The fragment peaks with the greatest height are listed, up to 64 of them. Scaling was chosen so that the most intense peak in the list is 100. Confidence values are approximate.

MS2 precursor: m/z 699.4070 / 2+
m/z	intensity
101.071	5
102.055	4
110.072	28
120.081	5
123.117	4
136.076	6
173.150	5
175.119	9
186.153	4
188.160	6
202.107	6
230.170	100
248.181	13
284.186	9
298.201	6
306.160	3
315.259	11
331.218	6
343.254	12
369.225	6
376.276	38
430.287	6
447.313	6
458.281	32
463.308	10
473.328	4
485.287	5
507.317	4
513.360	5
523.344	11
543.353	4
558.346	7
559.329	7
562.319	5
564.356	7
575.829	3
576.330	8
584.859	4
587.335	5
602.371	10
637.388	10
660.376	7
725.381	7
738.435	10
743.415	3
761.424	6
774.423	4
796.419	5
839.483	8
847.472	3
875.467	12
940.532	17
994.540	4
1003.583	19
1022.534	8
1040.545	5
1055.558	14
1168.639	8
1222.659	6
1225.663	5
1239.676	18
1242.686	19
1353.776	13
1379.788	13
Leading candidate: [+229.1629]-LDTTTNFK[+229.1629]
How sure: very high, 99%
Could also be: n/a
Modifications: a TMT 6/10/11-plex tag on the N-terminus and a TMT 6/10/11-plex tag on K8
Formula: C57[13C]8H106N12[15N]2O19
Monoisotopic mass: 1396.7968 Da
Precursor mass error: +1.9 ppm
Explained intensity: 50%
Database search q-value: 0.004
Taxon: Staphylococcus aureus
Precursor neutral mass: 1396.799 Da
Termini: one end was not made by the enzyme
Peak assignments:
m/z 376.276: y1
m/z 523.344: y2
m/z 637.388: y3
m/z 738.435: y4
m/z 839.483: y5
m/z 940.532: y6
m/z 1055.558: y7
m/z 343.254: b1
m/z 458.281: b2
m/z 559.329: b3
m/z 660.376: b4
m/z 761.424: b5
m/z 875.467: b6
m/z 1022.534: b7
m/z 743.415: b5-18
m/z 315.259: a1
m/z 430.287: a2
m/z 847.472: a6
m/z 994.540: a7
m/z 120.081: imm(F)
m/z 230.170: cleaved tag

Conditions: The biological source of the sample is Staphylococcus aureus. Conditions of this sample: tmt mix: ticagrelor doses and temperatures (2D thermal proteome profiling). Enzymatic digestion was performed using trypsin. These spectra were measured on Q Exactive.